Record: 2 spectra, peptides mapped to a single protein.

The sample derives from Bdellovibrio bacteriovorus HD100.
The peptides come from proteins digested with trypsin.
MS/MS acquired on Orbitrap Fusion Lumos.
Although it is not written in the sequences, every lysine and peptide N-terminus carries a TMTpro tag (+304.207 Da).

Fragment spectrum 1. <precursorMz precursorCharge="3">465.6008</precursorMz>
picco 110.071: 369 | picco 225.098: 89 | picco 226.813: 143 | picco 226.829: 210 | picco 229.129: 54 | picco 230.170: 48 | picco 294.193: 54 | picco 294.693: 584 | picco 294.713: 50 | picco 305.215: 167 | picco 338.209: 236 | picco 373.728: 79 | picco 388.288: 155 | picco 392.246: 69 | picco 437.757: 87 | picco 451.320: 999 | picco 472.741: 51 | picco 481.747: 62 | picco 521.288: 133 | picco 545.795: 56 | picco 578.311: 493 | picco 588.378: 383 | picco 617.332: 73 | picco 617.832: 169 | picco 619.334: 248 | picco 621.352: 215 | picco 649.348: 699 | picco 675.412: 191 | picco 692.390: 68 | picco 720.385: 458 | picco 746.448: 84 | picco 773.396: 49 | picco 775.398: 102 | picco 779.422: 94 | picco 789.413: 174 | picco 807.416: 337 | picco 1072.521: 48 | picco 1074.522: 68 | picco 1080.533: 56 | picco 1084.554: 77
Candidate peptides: {"SEGAASHK": 0.99}
Peak annotations: 110.071 [H immonium], 225.098 [int. SH], 294.693 [y2^2], 305.215 [cleaved tag], 338.209 [y3^2], 373.728 [y4^2], 392.246 [b1], 437.757 [y6^2], 451.320 [y1], 472.741 [b7^2], 521.288 [b2], 578.311 [b3], 588.378 [y2], 621.352 [a4], 649.348 [b4], 675.412 [y3], 692.390 [a5], 720.385 [b5], 746.448 [y4], 779.422 [a6], 789.413 [b6-18], 807.416 [b6]

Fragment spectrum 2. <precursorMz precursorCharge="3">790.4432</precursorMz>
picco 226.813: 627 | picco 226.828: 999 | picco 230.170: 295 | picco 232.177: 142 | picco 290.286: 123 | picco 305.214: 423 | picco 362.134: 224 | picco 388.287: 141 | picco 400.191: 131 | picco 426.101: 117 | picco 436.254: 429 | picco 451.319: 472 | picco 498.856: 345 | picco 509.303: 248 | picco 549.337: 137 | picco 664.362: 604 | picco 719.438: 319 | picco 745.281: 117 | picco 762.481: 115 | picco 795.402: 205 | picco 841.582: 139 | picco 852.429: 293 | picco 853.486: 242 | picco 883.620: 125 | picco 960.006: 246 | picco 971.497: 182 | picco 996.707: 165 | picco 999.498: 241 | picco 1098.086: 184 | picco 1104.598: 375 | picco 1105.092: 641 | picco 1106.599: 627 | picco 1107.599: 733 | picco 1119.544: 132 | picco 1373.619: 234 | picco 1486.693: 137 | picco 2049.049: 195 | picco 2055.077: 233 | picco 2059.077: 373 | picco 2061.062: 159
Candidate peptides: {"MLDMGFMQDIKK": 0.99}
Peak annotations: 305.214 [cleaved tag], 436.254 [b1], 451.319 [y1], 498.856 [y3^2], 549.337 [b2], 664.362 [b3], 795.402 [b4], 852.429 [b5], 853.486 [y9^2], 883.620 [y2], 960.006 [b11^2], 971.497 [a6], 996.707 [y3], 999.498 [b6], 1373.619 [b9], 1486.693 [b10]

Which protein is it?
DEAD-box ATP-dependent RNA helicase RhpA (rhlE, Q6MR64).

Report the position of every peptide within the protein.
MLDMGFMQDIKK (163-174), SEGAASHK (455-462).

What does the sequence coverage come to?
20/505 residues (4%).